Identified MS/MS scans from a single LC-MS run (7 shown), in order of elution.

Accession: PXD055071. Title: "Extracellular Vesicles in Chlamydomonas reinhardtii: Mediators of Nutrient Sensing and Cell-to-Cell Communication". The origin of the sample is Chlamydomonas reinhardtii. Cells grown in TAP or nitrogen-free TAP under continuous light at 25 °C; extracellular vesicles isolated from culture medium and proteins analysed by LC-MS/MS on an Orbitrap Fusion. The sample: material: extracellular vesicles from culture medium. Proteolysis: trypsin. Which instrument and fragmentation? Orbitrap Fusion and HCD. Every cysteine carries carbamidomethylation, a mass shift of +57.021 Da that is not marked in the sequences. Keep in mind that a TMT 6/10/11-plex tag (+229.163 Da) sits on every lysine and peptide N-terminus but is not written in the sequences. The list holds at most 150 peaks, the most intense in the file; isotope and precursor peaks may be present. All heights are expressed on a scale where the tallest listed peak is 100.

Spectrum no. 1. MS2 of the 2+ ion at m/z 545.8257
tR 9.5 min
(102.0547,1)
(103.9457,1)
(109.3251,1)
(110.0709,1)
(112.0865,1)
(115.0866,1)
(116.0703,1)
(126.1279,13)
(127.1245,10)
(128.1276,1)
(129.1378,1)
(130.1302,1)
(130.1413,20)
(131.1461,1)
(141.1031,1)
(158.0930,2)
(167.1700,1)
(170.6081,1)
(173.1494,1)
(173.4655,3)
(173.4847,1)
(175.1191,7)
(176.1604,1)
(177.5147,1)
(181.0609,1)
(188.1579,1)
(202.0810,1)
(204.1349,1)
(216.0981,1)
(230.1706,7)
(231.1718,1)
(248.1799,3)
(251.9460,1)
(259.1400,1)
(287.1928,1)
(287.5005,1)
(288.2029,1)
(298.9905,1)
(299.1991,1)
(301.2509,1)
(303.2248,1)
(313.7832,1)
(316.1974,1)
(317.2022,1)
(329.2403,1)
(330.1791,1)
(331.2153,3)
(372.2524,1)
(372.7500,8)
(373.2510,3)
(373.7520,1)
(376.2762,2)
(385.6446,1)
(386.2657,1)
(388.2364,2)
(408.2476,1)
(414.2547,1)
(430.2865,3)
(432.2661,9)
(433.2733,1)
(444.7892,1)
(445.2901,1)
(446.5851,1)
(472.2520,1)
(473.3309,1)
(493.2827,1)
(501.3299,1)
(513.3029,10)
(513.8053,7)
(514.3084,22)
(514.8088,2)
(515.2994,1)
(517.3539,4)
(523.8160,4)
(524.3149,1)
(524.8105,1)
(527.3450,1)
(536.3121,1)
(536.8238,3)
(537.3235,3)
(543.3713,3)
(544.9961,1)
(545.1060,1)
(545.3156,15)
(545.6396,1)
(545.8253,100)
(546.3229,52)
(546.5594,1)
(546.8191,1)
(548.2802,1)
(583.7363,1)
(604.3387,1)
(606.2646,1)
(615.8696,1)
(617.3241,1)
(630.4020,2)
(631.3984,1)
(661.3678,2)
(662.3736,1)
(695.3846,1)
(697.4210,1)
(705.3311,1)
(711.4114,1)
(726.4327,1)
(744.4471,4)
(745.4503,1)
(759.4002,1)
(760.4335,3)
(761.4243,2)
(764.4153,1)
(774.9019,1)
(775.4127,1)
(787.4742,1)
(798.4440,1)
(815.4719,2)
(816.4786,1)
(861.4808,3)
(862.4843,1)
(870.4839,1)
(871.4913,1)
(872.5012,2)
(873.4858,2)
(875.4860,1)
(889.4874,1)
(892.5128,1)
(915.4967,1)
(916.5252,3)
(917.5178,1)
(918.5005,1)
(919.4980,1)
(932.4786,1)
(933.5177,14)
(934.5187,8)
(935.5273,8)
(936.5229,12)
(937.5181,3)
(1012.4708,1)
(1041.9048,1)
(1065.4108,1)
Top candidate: TVISNATR [very high]
Formula: C43[13C]4H84N13[15N]O15
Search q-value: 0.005
Taxon: Chlamydomonas reinhardtii
Matched peaks: 545.8253 (p++), 546.3229 (p++ 13C), 130.1413 (tag reporter), 126.1279 (tag reporter), 127.1245 (tag reporter), 175.1191 (y(1)), 230.1706 (whole tag), 744.4471 (b(5)), 331.2153 (b(1)), 537.3235 (p-H2O++ 13C), 536.8238 (p-H2O++), 760.4335 (y(7)), 543.3713 (b(3)), 916.5252 (b(7)), 430.2865 (b(2)), 815.4719 (b(6)), 158.0930 (y(1)-NH3), 661.3678 (y(6)), 630.4020 (b(4)), 745.4503 (b(5) 13C), 259.1400 (y(2)-NH3), 112.0865 (imm. R-NH3), 548.2802 (y(5)), 129.1378 (tag reporter), 816.4786 (b(6) 13C), 726.4327 (b(5)-H2O), 130.1302 (tag reporter), 330.1791 (y(3)-NH3), 303.2248 (a(1)), 128.1276 (tag reporter), 662.3736 (y(6) 13C), 231.1718 (whole tag 13C), 131.1461 (tag reporter)

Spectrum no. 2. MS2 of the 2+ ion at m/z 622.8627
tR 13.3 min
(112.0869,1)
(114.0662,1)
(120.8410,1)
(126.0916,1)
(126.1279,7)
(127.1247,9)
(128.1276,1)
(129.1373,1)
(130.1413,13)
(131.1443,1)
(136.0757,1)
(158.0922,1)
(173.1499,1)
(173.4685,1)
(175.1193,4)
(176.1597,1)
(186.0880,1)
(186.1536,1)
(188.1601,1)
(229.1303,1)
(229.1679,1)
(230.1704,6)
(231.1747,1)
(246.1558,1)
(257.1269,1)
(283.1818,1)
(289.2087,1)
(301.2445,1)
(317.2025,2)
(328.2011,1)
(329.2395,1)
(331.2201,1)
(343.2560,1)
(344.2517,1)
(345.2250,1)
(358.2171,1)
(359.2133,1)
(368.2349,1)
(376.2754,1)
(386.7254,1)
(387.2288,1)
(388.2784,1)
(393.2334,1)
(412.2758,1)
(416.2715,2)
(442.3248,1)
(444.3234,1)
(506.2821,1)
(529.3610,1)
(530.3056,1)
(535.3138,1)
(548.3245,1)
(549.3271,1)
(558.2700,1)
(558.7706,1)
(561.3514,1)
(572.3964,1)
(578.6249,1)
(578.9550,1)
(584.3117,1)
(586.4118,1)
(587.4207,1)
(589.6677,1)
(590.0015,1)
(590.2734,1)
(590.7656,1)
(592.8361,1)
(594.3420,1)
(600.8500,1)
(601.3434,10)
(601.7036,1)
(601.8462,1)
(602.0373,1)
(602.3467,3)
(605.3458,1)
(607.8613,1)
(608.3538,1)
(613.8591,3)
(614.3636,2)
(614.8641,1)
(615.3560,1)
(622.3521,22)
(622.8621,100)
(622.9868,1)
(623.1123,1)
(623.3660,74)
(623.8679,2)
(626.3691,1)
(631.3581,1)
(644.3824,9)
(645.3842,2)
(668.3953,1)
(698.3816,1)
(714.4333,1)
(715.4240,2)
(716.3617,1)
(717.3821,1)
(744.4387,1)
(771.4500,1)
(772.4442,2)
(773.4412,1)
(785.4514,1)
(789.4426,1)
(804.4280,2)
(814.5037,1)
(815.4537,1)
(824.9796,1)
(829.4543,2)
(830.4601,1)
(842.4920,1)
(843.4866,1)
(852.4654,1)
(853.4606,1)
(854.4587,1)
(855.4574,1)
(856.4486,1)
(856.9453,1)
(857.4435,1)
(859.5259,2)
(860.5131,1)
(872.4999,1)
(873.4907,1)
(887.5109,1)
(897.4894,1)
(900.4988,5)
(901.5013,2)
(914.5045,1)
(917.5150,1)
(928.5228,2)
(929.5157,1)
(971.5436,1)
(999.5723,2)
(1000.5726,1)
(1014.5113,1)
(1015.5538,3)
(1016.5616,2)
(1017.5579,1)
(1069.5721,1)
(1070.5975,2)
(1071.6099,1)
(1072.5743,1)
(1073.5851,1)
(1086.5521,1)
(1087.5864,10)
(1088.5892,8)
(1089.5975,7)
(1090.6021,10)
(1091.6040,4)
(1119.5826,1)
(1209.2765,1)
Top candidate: SVIDAGQVAR [very high]
Formula: C50[13C]4H94N15[15N]O17
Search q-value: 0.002
Matched peaks: 622.8621 (p++), 623.3660 (p++ 13C), 130.1413 (tag reporter), 601.3434 (y(6)), 127.1247 (tag reporter), 644.3824 (b(4)), 126.1279 (tag reporter), 230.1704 (whole tag), 900.4988 (b(7)), 175.1193 (y(1)), 613.8591 (p-H2O++), 623.8679 (p++ 13C2), 829.4543 (y(8)), 1070.5975 (b(9)), 928.5228 (y(9)), 317.2025 (b(1)), 416.2715 (b(2)), 772.4442 (b(6)), 901.5013 (b(7) 13C), 614.3636 (p-H2O++ 13C), 645.3842 (b(4) 13C), 715.4240 (b(5)), 999.5723 (b(8)), 1071.6099 (b(9) 13C), 529.3610 (b(3)), 614.8641 (p-H2O++ 13C2), 388.2784 (a(2)), 229.1303 (y(2)-NH3), 1000.5726 (b(8) 13C), 158.0922 (y(1)-NH3), 872.4999 (a(7)), 131.1443 (tag reporter), 530.3056 (y(5)), 345.2250 (y(3)), 128.1276 (tag reporter), 112.0869 (imm. R-NH3), 773.4412 (b(6) 13C), 830.4601 (y(8) 13C), 129.1373 (tag reporter), 289.2087 (a(1)), 257.1269 (internal AGQ), 186.0880 (internal GQ), 231.1747 (whole tag 13C), 328.2011 (y(3)-NH3), 584.3117 (y(6)-NH3), 626.3691 (b(4)-H2O), 246.1558 (y(2))

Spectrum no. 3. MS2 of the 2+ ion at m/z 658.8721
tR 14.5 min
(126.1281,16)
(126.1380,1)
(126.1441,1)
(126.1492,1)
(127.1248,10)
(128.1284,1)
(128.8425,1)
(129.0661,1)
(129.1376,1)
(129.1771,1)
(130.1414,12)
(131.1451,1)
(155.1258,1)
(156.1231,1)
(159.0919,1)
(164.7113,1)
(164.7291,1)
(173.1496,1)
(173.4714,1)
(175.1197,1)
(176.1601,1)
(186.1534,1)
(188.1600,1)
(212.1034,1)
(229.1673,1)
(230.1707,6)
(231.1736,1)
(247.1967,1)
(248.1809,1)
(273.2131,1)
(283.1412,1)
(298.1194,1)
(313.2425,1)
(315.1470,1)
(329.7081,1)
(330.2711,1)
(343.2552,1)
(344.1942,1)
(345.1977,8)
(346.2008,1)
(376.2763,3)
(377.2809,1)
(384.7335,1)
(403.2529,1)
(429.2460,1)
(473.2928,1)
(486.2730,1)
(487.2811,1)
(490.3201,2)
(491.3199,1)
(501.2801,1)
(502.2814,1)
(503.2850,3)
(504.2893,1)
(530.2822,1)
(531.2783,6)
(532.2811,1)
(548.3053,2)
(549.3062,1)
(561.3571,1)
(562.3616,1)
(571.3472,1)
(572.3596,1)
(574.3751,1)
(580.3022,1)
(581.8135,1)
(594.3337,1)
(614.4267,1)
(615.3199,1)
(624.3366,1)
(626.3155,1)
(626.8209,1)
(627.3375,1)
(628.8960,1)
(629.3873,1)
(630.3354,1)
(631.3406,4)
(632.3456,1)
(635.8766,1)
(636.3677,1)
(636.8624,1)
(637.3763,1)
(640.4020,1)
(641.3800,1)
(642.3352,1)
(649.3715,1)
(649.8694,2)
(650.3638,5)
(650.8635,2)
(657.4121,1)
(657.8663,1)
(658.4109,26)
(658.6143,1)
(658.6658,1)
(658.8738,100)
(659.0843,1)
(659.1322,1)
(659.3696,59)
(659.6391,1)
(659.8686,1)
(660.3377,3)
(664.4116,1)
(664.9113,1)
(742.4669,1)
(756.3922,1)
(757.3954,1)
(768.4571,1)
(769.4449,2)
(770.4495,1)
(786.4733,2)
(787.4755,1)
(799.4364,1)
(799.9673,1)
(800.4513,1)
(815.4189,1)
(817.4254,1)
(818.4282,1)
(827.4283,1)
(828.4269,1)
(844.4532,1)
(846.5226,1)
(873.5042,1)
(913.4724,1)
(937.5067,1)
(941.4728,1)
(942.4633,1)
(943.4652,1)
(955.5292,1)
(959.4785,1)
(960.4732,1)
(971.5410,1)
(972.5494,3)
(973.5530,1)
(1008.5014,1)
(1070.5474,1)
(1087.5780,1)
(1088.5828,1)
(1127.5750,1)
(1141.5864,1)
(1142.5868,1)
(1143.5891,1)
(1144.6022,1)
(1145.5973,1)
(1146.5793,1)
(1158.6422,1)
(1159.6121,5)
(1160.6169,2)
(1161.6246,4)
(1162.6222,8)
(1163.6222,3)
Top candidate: DWQPANK [very high]
Formula: C54[13C]8H95N13[15N]2O16
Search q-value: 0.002
Taxon: Chlamydomonas reinhardtii
Matched peaks: 658.8738 (p++), 659.3696 (p++ 13C), 126.1281 (tag reporter), 130.1414 (tag reporter), 127.1248 (tag reporter), 345.1977 (b(1)), 230.1707 (whole tag), 531.2783 (b(2)), 650.3638 (p-NH3++), 631.3406 (a(3)), 972.5494 (y(6)), 503.2850 (a(2)), 376.2763 (y(1)), 490.3201 (y(2)), 650.8635 (p-NH3++ 13C), 786.4733 (y(5)), 769.4449 (y(5)-NH3), 649.8694 (p-H2O++), 659.8686 (p++ 13C2), 504.2893 (a(2) 13C), 561.3571 (y(3)), 973.5530 (y(6) 13C), 827.4283 (b(5)), 941.4728 (b(6)), 532.2811 (b(2) 13C), 632.3456 (a(3) 13C), 756.3922 (b(4)), 346.2008 (b(1) 13C), 787.4755 (y(5) 13C), 128.1284 (tag reporter), 770.4495 (y(5)-NH3 13C), 641.3800 (y(4)-NH3), 129.1376 (tag reporter), 799.4364 (a(5)), 231.1736 (whole tag 13C), 473.2928 (y(2)-NH3), 828.4269 (b(5) 13C), 491.3199 (y(2) 13C), 640.4020 (y(4)-H2O), 329.7081 (y(4)++), 159.0919 (imm. W), 131.1451 (tag reporter), 955.5292 (y(6)-NH3), 562.3616 (y(3) 13C), 377.2809 (y(1) 13C), 315.1470 (internal WQ), 913.4724 (a(6)), 283.1412 (internal PAN), 757.3954 (b(4) 13C)

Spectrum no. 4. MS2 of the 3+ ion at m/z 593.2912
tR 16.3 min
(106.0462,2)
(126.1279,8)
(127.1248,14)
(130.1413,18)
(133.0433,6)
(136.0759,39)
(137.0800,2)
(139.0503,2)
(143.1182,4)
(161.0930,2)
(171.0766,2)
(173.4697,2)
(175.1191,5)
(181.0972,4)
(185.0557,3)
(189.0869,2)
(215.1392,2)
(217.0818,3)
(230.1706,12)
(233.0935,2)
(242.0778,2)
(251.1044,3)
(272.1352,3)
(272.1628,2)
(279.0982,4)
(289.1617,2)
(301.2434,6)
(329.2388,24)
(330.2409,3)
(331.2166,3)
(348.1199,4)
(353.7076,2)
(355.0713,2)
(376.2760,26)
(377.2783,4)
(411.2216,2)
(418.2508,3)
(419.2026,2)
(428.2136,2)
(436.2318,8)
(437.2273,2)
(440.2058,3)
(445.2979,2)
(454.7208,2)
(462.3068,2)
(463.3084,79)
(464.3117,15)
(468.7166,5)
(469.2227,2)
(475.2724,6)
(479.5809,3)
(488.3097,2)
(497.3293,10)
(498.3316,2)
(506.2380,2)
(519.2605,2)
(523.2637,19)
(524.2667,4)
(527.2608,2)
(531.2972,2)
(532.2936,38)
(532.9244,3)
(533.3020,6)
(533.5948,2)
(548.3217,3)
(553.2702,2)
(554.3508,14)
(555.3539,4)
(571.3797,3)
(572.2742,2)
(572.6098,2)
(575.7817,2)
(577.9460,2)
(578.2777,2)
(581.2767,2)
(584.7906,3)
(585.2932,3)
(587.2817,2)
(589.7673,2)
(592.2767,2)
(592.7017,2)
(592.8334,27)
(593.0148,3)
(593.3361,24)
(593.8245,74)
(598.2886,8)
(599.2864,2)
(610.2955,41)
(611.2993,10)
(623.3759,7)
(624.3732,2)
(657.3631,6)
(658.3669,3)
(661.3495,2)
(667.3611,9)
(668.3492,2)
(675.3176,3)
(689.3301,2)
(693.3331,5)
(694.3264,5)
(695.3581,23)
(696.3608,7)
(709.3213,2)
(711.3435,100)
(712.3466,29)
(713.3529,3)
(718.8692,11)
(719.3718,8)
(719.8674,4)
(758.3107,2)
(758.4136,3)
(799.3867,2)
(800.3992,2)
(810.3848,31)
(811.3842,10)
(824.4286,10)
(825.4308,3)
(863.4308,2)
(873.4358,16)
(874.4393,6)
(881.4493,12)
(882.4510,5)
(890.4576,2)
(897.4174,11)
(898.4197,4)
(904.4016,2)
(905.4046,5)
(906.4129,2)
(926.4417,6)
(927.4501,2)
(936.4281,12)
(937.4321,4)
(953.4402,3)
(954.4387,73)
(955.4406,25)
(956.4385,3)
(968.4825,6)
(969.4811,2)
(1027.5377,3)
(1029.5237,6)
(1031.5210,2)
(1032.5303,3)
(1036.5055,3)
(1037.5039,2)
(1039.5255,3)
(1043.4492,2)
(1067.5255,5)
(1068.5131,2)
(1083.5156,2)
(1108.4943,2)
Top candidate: TSGGYDSGITSSFNR [very high]
Formula: C72[13C]4H117N20[15N]O28
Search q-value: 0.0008
Matched peaks: 711.3435 (y(6)), 954.4387 (b(8)), 610.2955 (y(5)), 136.0759 (imm. Y), 532.2936 (b(4)), 810.3848 (b(6)), 712.3466 (y(6) 13C), 955.4406 (b(8) 13C), 695.3581 (b(5)), 523.2637 (y(4)), 130.1413 (tag reporter), 127.1248 (tag reporter), 881.4493 (y(8)), 230.1706 (whole tag), 936.4281 (b(8)-H2O), 897.4174 (b(7)), 611.2993 (y(5) 13C), 811.3842 (b(6) 13C), 824.4286 (y(7)), 667.3611 (a(5)), 126.1279 (tag reporter), 436.2318 (y(3)), 696.3608 (b(5) 13C), 533.3020 (b(4) 13C), 475.2724 (b(3)), 968.4825 (y(9)), 926.4417 (a(8)), 175.1191 (y(1)), 882.4510 (y(8) 13C), 693.3331 (y(6)-H2O), 1067.5255 (b(9)), 898.4197 (b(7) 13C), 524.2667 (y(4) 13C), 279.0982 (internal YD), 937.4321 (b(8)-H2O 13C), 272.1352 (y(2)-NH3), 956.4385 (b(8) 13C2), 1039.5255 (a(9)), 825.4308 (y(7) 13C), 713.3529 (y(6) 13C2), 418.2508 (b(2)), 251.1044 (internal YD-CO), 331.2166 (b(1)), 969.4811 (y(9) 13C), 189.0869 (internal TS), 161.0930 (internal TS-CO), 215.1392 (internal IT), 137.0800 (imm. Y 13C), 927.4501 (a(8) 13C), 587.2817 (p-H2O+++), 289.1617 (y(2)), 863.4308 (y(8)-H2O), 171.0766 (internal TS-H2O), 1083.5156 (y(10)), 506.2380 (y(4)-NH3), 419.2026 (y(3)-NH3), 272.1628 (internal GIT)

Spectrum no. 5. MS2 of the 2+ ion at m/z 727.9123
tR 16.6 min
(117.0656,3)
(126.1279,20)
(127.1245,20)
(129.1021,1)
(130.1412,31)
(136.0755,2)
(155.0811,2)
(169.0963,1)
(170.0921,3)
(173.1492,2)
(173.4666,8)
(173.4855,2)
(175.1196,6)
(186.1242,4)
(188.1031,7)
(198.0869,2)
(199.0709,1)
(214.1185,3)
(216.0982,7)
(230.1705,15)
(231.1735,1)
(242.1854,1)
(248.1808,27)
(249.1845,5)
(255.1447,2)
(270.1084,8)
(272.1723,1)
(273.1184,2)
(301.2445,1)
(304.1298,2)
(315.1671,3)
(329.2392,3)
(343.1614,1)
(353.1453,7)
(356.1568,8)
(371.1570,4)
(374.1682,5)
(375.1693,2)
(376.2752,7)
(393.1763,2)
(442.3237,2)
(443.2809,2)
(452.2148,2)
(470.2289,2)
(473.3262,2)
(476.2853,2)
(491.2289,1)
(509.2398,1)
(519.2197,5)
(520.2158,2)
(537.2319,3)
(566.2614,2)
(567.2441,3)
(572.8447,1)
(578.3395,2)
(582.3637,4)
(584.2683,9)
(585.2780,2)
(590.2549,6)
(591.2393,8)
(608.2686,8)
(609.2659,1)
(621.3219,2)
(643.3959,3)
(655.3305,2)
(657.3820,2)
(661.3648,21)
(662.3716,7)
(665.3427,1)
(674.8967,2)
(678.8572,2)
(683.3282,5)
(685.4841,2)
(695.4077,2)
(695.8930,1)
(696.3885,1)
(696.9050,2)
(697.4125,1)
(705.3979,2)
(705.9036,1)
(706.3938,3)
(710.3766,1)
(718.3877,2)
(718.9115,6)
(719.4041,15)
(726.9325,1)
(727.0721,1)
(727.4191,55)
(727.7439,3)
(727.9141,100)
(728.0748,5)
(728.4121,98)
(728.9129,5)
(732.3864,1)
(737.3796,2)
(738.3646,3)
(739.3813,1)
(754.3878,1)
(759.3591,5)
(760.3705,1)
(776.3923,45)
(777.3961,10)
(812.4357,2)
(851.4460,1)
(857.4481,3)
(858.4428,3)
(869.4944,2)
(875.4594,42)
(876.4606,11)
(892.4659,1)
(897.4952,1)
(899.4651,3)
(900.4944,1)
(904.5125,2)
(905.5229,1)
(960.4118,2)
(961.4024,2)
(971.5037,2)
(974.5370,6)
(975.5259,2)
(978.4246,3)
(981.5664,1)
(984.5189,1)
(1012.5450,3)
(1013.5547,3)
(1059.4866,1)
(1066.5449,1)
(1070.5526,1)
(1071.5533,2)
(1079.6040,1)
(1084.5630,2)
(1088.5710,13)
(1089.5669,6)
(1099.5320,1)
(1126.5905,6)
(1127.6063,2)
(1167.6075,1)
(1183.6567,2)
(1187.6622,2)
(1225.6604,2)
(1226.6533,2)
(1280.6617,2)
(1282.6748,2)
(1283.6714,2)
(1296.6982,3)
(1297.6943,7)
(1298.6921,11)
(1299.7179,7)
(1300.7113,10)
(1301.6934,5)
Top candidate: VNISPEGGTVPR [high]
Formula: C60[13C]4H108N17[15N]O20
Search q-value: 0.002
Taxon: Chlamydomonas reinhardtii
Matched peaks: 727.9141 (p++), 728.4121 (p++ 13C), 130.1412 (tag reporter), 127.1245 (tag reporter), 126.1279 (tag reporter), 719.4041 (p-NH3++), 230.1705 (whole tag), 1126.5905 (y(11)), 718.9115 (p-H2O++), 175.1196 (y(1)), 728.9129 (p++ 13C2), 1012.5450 (y(10)), 899.4651 (y(9)), 329.2392 (b(1)), 1013.5547 (y(10) 13C), 643.3959 (b(4)), 443.2809 (b(2)), 812.4357 (y(8)), 255.1447 (y(2)-NH3), 869.4944 (b(6)), 1183.6567 (b(10)), 272.1723 (y(2)), 301.2445 (a(1)), 231.1735 (whole tag 13C)

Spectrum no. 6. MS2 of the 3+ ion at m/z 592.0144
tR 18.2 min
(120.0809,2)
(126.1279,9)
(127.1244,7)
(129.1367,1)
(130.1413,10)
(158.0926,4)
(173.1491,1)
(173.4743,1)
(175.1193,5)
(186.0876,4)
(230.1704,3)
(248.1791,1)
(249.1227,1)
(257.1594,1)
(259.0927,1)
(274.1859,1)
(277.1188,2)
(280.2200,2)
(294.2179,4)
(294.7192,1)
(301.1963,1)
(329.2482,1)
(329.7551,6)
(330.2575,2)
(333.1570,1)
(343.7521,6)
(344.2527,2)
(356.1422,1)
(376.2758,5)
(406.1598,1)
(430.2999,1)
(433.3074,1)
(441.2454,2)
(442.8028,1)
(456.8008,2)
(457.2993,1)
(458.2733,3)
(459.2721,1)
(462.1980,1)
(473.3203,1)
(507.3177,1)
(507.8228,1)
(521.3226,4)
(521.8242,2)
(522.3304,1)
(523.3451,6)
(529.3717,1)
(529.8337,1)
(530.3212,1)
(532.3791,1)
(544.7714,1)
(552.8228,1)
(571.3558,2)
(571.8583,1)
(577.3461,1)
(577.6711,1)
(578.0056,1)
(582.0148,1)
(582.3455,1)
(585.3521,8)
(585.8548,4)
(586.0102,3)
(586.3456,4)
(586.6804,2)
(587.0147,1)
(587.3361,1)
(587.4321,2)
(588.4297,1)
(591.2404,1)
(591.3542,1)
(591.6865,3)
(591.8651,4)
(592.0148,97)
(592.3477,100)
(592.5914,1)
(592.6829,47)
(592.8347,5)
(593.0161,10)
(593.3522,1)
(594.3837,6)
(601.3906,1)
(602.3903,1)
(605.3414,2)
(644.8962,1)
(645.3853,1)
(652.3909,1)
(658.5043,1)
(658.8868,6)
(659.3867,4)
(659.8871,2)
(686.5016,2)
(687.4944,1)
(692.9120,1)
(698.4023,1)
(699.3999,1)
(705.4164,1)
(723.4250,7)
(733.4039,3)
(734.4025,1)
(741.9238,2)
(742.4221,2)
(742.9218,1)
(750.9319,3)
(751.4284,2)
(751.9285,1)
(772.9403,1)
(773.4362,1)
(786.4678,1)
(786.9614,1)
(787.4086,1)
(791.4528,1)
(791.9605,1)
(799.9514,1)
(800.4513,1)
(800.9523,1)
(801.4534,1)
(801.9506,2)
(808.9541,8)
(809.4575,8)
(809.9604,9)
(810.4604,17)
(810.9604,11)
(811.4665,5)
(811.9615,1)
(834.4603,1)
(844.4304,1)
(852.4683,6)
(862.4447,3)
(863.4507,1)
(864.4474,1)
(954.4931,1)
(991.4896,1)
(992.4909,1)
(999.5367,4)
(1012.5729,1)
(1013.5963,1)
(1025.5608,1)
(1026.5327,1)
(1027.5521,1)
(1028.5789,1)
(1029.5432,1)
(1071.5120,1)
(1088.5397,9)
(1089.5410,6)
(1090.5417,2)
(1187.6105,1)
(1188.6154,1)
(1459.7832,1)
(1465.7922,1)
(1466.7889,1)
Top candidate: KVPEEQFPSVR [very high]
Formula: C75[13C]8H134N18[15N]2O22
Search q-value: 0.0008
Taxon: Chlamydomonas reinhardtii
Matched peaks: 592.3477 (p+++ 13C), 592.0148 (p+++), 592.6829 (p+++ 13C2), 130.1413 (tag reporter), 593.0161 (p+++ 13C3), 126.1279 (tag reporter), 1088.5397 (y(9)), 585.3521 (b(6)++), 127.1244 (tag reporter), 658.8868 (b(7)++), 343.7521 (b(2)++), 1089.5410 (y(9) 13C), 175.1193 (y(1)), 659.3867 (b(7)++ 13C), 585.8548 (b(6)++ 13C), 158.0926 (y(1)-NH3), 521.3226 (b(5)++), 294.2179 (b(1)++), 586.3456 (p-NH3+++), 230.1704 (whole tag), 750.9319 (b(9)++), 586.0102 (p-H2O+++), 458.2733 (y(4)), 733.4039 (y(6)), 862.4447 (y(7)), 586.6804 (p-NH3+++ 13C), 120.0809 (imm. F), 456.8008 (b(4)++), 742.4221 (b(9)-NH3++), 344.2527 (b(2)++ 13C), 741.9238 (b(9)-H2O++), 751.4284 (b(9)++ 13C), 1090.5417 (y(9) 13C2), 521.8242 (b(5)++ 13C), 605.3414 (y(5)), 441.2454 (y(4)-NH3), 587.4321 (b(1)), 686.5016 (b(2)), 659.8871 (b(7)++ 13C2), 1187.6105 (y(10)), 863.4507 (y(7) 13C), 991.4896 (y(8)), 698.4023 (b(8)-H2O++), 587.0147 (p-NH3+++ 13C2), 457.2993 (b(4)++ 13C), 734.4025 (y(6) 13C), 1188.6154 (y(10) 13C), 544.7714 (y(9)++), 742.9218 (b(9)-NH3++ 13C), 791.4528 (b(10)-H2O++), 791.9605 (b(10)-H2O++ 13C), 751.9285 (b(9)++ 13C2), 522.3304 (b(5)++ 13C2), 587.3361 (y(5)-H2O), 294.7192 (b(1)++ 13C), 992.4909 (y(8) 13C), 459.2721 (y(4) 13C), 1071.5120 (y(9)-NH3), 129.1367 (tag reporter), 274.1859 (y(2)), 844.4304 (y(7)-H2O), 257.1594 (y(2)-NH3), 259.0927 (internal EE), 864.4474 (y(7) 13C2), 658.5043 (a(2))

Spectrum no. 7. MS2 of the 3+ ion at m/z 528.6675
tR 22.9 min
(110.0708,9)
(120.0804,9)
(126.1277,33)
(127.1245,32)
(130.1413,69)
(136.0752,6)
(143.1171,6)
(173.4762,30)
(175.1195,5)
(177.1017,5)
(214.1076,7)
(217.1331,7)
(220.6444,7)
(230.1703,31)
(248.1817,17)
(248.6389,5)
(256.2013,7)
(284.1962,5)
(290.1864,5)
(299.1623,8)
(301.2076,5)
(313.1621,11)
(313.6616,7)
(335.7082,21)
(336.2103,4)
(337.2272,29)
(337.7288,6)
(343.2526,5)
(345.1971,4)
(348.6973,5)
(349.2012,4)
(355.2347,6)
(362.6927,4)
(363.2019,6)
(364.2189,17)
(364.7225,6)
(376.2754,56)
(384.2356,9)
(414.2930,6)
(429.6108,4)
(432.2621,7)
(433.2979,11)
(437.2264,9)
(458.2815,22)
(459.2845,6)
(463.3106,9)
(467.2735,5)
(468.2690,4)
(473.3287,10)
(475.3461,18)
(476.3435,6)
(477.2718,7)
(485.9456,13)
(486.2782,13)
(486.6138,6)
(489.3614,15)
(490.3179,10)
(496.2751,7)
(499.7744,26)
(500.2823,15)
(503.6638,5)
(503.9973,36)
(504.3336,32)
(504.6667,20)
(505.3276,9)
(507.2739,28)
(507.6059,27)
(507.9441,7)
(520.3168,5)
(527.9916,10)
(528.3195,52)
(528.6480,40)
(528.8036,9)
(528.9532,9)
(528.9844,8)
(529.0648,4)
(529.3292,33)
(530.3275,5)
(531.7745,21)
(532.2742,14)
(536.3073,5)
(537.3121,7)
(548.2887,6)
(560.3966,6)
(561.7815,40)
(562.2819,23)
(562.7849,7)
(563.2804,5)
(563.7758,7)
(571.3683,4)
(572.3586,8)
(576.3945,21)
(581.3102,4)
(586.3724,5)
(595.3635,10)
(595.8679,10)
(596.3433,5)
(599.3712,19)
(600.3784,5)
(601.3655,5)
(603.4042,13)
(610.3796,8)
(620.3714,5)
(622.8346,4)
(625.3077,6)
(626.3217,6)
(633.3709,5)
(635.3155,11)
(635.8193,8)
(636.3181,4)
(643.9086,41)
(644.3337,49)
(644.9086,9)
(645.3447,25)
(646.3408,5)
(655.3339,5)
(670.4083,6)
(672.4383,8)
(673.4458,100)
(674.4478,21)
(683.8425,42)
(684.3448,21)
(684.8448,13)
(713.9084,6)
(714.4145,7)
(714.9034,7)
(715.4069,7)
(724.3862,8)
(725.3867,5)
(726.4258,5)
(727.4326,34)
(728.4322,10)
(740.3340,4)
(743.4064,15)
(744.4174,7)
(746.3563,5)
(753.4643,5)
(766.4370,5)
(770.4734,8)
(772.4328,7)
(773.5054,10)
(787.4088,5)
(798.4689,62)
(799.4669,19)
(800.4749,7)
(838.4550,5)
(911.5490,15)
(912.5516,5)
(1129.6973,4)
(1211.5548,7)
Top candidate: AAGAVAGAIPTVK [very high]
Formula: C66[13C]8H128N16[15N]2O19
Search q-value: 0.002
Taxon: Chlamydomonas reinhardtii
Matched peaks: 673.4458 (y(4)), 130.1413 (tag reporter), 798.4689 (b(8)), 376.2754 (y(1)), 727.4326 (b(7)), 126.1277 (tag reporter), 127.1245 (tag reporter), 230.1703 (whole tag), 337.2272 (y(4)++), 674.4478 (y(4) 13C), 576.3945 (y(3)), 599.3712 (b(5)), 799.4669 (b(8) 13C), 475.3461 (y(2)), 911.5490 (b(9)), 728.4322 (b(7) 13C), 770.4734 (a(8)), 800.4749 (b(8) 13C2), 670.4083 (b(6)), 337.7288 (y(4)++ 13C), 912.5516 (b(9) 13C), 301.2076 (b(1)), 600.3784 (b(5) 13C)